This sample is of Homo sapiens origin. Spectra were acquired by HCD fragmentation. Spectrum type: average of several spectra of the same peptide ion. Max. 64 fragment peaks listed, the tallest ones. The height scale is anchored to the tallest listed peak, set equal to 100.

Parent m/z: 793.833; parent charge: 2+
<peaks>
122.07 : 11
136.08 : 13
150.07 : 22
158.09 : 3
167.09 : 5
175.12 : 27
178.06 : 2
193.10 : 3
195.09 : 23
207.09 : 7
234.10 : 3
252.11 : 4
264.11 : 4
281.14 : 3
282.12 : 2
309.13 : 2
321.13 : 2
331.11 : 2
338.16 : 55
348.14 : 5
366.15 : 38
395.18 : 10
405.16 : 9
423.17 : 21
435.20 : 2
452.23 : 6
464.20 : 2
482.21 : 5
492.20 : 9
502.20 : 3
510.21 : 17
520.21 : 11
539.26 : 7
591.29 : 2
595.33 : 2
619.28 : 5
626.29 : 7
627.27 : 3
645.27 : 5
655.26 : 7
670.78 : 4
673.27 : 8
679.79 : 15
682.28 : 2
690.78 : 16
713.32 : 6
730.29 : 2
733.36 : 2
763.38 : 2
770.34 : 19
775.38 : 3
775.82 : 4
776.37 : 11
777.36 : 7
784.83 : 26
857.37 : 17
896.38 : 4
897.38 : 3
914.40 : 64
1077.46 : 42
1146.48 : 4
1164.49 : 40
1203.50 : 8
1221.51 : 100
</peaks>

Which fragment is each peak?
y1 +R (175.12); y4 +GGY (452.23); y5 +S (539.26); y6 +S (626.29); y7 +S (713.32); y8 +G (770.34); y9 +S (857.37); y10 +G (914.40); y11 +Y (1077.46); y12 +S (1164.49); y13 +G (1221.51); y14^2 +H (679.79); b5 (366.15); b6 +G (423.17); b7 +S (510.21); b8 +Y (673.27); b9 +G (730.29); y1-17 (158.09); y4-17 (435.20); y10-18 (896.38); y10-17 (897.38); y12-18 (1146.48); y13-18 (1203.50); y14-18^2 (670.78); b5-18 (348.14); b6-18 (405.16); b8-18 (655.26); a5 (338.16); a6 (395.18); a7 (482.21); a8 (645.27); precursor-18^2 (784.83); int GH-28 (167.09); int GH (195.09); int GGH (252.11); int HGS-18 (264.11); int HGS (282.12); int GGGH (309.13); imm(Y) (136.08)

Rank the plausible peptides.
GGGGHGSYGSGSSSGGYR (very strong, 99%)

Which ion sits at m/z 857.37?
The peak at m/z 857.37 is y9: the last 9 residues (SGSSSGGYR), charge 1+.

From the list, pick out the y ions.
y1, y4, y5, y6, y7, y8, y9, y10, y11, y12, y13 and y14.